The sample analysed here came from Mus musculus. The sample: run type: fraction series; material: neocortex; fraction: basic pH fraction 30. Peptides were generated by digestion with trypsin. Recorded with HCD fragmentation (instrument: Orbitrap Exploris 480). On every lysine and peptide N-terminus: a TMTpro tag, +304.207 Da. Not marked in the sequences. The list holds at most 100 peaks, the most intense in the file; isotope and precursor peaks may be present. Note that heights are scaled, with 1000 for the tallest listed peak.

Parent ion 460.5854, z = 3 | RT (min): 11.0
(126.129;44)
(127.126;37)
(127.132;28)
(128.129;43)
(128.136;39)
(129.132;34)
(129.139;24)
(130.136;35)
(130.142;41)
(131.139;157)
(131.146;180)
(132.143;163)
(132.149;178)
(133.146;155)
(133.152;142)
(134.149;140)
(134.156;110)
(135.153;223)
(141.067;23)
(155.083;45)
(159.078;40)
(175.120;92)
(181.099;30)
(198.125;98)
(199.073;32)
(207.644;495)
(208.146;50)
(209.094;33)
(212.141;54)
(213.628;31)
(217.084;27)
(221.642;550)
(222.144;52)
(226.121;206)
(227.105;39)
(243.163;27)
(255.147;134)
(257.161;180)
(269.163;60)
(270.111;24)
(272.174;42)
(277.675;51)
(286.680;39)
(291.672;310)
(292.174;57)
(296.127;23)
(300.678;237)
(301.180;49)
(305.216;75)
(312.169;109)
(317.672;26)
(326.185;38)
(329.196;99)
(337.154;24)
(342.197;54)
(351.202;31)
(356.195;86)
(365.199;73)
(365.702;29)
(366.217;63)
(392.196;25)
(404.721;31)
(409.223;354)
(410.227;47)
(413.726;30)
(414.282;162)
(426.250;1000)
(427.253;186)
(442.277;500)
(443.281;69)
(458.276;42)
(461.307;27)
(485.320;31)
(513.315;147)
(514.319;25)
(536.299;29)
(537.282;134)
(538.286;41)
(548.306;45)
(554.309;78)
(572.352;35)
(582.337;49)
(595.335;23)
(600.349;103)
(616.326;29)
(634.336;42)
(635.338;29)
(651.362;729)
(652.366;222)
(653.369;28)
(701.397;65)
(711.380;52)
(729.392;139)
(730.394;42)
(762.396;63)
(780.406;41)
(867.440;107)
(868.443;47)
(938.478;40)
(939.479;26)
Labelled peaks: y1 (175.120), y2 (272.174), y3 (329.196), y4 (426.250), y4 2+ (213.628), y5 (554.309), y6 (651.362), y6 2+ (326.185), y7 (780.406), y8 (867.440), y9 (938.478), b1 (442.277), b1 2+ (221.642), b2 (513.315), b2 2+ (257.161), b3 (600.349), b3 2+ (300.678), b4 (729.392), b4 2+ (365.199), b5 2+ (413.726), y2-NH3 (255.147), y3-NH3 (312.169), y4-NH3 (409.223), y5-NH3 (537.282), y6-NH3 (634.336), y6-NH3 2+ (317.672), y7-H2O (762.396), b3-H2O (582.337), b3-H2O 2+ (291.672), b4-H2O (711.380), b4-H2O 2+ (356.195), b5-H2O 2+ (404.721), a1 (414.282), a2 (485.320), a3 (572.352), a4 (701.397), AS-H2O internal (141.067), PG internal (155.083), AS internal (159.078), PQ-CO internal (198.125), SE-H2O internal (199.073), EP-H2O internal (209.094), SE internal (217.084), PQ internal (226.121), EP internal (227.105), whole tag (305.216), reporter (126.129), reporter (127.126), reporter (127.132), reporter (128.129), reporter (128.136), reporter (129.132), reporter (129.139), reporter (130.136), reporter (130.142), reporter (131.139), reporter (131.146), reporter (132.143), reporter (132.149), reporter (133.146), reporter (133.152), reporter (134.149), reporter (134.156), reporter (135.153), b1 2+ 13C (222.144), b3-H2O 2+ 13C (292.174), b3 2+ 13C (301.180), b4 2+ 13C (365.702), y4-NH3 13C (410.227), y4 13C (427.253), b1 13C (443.281), b2 13C (514.319), y5-NH3 13C (538.286), y6-NH3 13C (635.338), y6 13C (652.366), y6 13C2 (653.369), b4 13C (730.394), y8 13C (868.443), y9 13C (939.479)
Plausible peptides: {"HASEPQPGPR": "99%"}
Mods: only the fixed ones
Formula: C53[13C]7H95N17[15N]2O18
Monoisotopic mass: 1378.7278 Da
Mass error: +4.8 ppm
Share of listed intensity explained: 88%
Observed mass: 1378.734 Da
Stretches of unproven order: none